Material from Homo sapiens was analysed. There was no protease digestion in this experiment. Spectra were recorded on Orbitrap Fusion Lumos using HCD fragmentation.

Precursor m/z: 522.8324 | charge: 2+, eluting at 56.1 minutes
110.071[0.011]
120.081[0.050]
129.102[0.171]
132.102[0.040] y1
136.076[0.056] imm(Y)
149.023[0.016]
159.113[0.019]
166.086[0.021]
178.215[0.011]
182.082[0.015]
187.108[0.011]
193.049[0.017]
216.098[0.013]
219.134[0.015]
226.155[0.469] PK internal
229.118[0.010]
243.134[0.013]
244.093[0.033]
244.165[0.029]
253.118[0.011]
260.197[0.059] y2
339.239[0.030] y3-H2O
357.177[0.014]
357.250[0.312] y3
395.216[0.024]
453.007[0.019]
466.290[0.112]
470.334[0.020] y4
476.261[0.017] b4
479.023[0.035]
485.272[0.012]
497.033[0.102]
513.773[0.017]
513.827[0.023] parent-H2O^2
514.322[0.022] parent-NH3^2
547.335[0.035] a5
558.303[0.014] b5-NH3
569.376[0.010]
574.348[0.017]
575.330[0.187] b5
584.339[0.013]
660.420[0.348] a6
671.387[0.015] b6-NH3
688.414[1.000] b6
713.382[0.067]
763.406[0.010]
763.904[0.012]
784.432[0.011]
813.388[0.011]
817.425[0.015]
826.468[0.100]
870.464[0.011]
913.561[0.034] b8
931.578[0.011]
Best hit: RVYGVIPKI
ID confidence: 0.99
Lower-ranked matches: -
Mods: none; Chemical formula: C50H85N13O11; Calculated monoisotopic mass: 1043.6492 Da; Intensity explained: 71%; Bonds covered: 5 of 8; Protein: Ribonuclease T2 (RNASET2, O00584); Location: 174-182; Precursor neutral mass: 1043.650 Da; Residues whose order the peaks leave open: R1-G4